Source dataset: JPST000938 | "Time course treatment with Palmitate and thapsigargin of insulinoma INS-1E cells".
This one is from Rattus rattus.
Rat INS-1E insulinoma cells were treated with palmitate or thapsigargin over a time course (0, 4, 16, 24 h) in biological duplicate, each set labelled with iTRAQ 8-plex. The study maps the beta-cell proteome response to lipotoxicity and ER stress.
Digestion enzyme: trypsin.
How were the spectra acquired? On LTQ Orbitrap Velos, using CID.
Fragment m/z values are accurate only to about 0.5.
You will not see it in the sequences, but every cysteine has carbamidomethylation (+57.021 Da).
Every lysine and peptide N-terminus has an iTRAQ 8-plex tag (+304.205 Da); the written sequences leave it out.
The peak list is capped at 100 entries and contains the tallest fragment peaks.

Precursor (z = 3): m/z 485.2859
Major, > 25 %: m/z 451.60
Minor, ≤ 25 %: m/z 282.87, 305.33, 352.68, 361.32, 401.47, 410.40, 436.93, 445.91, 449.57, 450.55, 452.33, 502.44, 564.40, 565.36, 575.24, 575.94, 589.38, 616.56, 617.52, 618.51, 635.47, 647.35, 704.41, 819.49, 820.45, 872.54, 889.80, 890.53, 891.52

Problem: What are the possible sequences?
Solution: {"GNLDDALK": "almost certain, 99%"}

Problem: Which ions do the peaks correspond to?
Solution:
| m/z | ion |
|---|---|
| 564.40 | y2 |
| 282.87 | y2++ |
| 589.38 | b3 |
| 704.41 | b4 |
| 819.49 | b5 |
| 410.40 | b5++ |
| 890.53 | b6 |
| 445.91 | b6++ |
| 502.44 | b7++ |
| 618.51 | y3-NH3 |
| 436.93 | b6-H2O++ |
| 565.36 | y2 M+1 |
| 820.45 | b5 M+1 |
| 891.52 | b6 M+1 |

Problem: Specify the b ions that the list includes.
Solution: b3, b4, b5, b6 and b7.

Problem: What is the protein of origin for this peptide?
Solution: Negative regulator of ubiquitin-like proteins 1 (Nub1, A0ABK0LZ87, Rattus norvegicus), residues 464 to 471.

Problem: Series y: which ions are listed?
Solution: y2.

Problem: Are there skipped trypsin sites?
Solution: It has none.